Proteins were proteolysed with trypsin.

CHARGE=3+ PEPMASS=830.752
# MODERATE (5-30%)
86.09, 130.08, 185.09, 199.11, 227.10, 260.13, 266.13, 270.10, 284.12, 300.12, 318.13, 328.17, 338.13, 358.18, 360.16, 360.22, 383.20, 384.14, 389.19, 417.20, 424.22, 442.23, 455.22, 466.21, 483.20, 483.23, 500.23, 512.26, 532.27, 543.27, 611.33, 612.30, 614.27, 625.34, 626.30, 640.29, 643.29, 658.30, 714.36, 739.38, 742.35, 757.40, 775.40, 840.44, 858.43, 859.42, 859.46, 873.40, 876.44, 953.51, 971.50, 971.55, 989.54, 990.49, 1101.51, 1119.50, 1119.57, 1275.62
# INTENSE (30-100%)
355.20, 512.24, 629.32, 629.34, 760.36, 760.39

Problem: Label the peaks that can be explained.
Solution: 300.12: b3-H2O; 318.13: b3; 360.22: y3; 417.20: b4; 500.23: b5-H2O; 512.24: int(PEGVE); 532.27: y5; 612.30: y6-NH3; 629.32: y6; 742.35: y7-H2O; 760.36: y7; 775.40: b8; 858.43: y16²⁺; 859.42: y8; 876.44: b9; 971.50: b10-H2O; 990.49: y9; 1101.51: y10-H2O; 1119.50: y10; 1275.62: y12

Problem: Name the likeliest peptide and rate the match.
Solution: TTDVTGSITLPEGVEMVMPGDNVK (confident)

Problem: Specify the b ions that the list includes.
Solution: b3, b4, b8 and b9.